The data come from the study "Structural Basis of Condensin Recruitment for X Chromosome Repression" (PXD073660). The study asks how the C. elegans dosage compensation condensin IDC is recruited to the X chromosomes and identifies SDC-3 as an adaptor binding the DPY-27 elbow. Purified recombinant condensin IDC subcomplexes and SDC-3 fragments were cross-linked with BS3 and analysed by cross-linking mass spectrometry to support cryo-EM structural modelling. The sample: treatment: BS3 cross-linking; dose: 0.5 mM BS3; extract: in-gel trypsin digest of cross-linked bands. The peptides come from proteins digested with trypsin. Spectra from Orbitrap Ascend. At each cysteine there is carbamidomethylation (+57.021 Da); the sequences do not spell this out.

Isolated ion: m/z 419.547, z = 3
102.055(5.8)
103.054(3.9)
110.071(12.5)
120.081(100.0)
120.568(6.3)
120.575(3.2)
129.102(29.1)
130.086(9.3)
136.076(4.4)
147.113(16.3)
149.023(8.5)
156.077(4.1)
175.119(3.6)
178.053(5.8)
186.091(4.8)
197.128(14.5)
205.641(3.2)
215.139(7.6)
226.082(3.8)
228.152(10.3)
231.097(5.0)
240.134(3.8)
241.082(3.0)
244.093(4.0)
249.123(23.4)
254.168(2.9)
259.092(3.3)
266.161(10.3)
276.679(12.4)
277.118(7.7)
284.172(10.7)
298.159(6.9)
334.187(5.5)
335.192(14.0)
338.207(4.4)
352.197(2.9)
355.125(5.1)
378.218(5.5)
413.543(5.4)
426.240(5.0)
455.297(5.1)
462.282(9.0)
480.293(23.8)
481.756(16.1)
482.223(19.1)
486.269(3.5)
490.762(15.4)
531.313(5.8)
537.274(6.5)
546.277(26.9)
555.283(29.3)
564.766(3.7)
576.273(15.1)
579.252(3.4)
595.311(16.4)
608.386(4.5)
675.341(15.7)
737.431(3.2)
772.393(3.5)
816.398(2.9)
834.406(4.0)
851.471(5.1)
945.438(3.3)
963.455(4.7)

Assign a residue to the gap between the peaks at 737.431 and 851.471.
The difference is 114.040, which corresponds to asparagine (N), residue mass 114.043.

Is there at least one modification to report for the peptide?
None to report.

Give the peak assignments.
mz,ion
147.113,y1+
284.172,y2+
480.293,y4+
608.386,y5+
737.431,y6+
851.471,y7+
426.240,y7++
490.762,y8++
555.283,y9++
277.118,b2+
129.102,y1-H2O+
130.086,y1-NH3+
266.161,y2-H2O+
462.282,y4-H2O+
481.756,y8-H2O++
546.277,y9-H2O++
249.123,a2+
413.543,parent-H2O+++
197.128,int(PV)
226.082,int(EN-H2O)
231.097,int(EE-CO)
241.082,int(EE-H2O)
244.093,int(EN)
259.092,int(EE)
334.187,int(PVH)
102.055,imm(E)
110.071,imm(H)
120.081,imm(F)

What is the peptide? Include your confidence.
FEENEKPVHK
Posterior probability: 99%
Other candidates: none

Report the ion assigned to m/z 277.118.
The peak at m/z 277.118 is b2+: the first 2 residues (FE), charge 1+.

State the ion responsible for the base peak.
m/z 120.081 is labelled imm(F), which refers to the immonium ion of phenylalanine.

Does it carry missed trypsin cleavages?
Zero missed sites.